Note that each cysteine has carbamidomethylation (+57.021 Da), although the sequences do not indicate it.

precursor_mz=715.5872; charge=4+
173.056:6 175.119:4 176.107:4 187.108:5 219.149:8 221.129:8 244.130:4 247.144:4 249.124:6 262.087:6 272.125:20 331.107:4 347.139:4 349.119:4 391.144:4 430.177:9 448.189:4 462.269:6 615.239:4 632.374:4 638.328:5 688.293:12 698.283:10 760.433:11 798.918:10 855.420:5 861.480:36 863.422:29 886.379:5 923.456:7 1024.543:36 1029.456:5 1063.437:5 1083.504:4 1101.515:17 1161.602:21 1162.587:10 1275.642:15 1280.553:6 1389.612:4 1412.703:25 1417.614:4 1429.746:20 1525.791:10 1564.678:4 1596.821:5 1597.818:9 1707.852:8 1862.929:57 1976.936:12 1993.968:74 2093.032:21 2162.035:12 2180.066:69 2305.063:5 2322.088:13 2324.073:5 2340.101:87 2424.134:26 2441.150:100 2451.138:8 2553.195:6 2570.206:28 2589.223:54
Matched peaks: 173.056 is b2+, 175.119 is y1+, 187.108 is internal SV, 219.149 is internal VF-CO, 221.129 is internal FT-CO, 244.130 is a3+, 247.144 is internal VF, 249.124 is internal FT, 262.087 is internal TC, 272.125 is b3+, 331.107 is internal TCS-H2O, 347.139 is internal CSV, 349.119 is internal TCS, 448.189 is internal TCSV, 462.269 is y4+, 632.374 is y5+, 638.328 is y10++, 760.433 is y6+, 798.918 is y13++, 861.480 is y7+, 923.456 is y15-NH3++, 1024.543 is y8+, 1161.602 is y9+, 1275.642 is y10+, 1412.703 is y11+, 1525.791 is y12+, 1596.821 is y13+, 1597.818 is y13+ iso1, 1707.852 is y14-H2O+, 1862.929 is y15+, 1976.936 is y16-NH3+, 1993.968 is y16+, 2093.032 is y17+, 2180.066 is y18+, 2322.088 is y19-H2O+, 2340.101 is y19+, 2424.134 is y20-NH3+, 2441.150 is y20+, 2570.206 is y21-H2O+
Sequences that fit:
1) GDVFTCSVMHEALHNHYTQK(+42.01)SISR, 0.90
Mods: acetylation on K20
Theoretical neutral mass: 2858.3228 Da
Error: -1.1 ppm
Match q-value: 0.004
Observed mass: 2858.320 Da
Order not fixed by the main ion series: G1-D2, H10-E11, S21-S23

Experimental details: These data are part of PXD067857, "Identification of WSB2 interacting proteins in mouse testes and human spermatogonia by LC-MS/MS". The study's record names Homo sapiens and Mus musculus. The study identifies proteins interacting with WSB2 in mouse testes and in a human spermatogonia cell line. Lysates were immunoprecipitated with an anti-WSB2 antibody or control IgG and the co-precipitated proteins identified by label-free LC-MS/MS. Experimental condition: material: spermatogonia cell line lysate; treatment: anti-WSB2 pull-down. Enzyme: trypsin. The experiment used Orbitrap Fusion Lumos as its mass spectrometer. Processing: isotope clusters collapsed and converted to charge 1; other peaks left as measured.